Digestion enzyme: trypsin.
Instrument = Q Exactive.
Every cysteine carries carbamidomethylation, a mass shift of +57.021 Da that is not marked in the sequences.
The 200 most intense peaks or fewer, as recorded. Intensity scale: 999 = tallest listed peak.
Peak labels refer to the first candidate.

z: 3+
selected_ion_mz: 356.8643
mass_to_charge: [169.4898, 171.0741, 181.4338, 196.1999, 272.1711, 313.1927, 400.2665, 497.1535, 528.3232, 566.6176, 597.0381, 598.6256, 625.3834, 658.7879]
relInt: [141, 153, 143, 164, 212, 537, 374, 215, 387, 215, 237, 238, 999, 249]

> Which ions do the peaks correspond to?
272.1711 -> y2; 400.2665 -> y3; 528.3232 -> y4; 625.3834 -> y5; 313.1927 -> y5²⁺

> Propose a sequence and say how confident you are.
VQTDPQKPR (prob. 99%)

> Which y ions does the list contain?
y2, y3, y4 and y5.

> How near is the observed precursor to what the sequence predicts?
The calculated m/z is 356.8647, so the error is -1.2 ppm.

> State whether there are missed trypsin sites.
No missed cleavages.

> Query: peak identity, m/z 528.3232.
The ion observed at m/z 528.3232 is y4. It represents the last 4 residues (QKPR), charge 1+.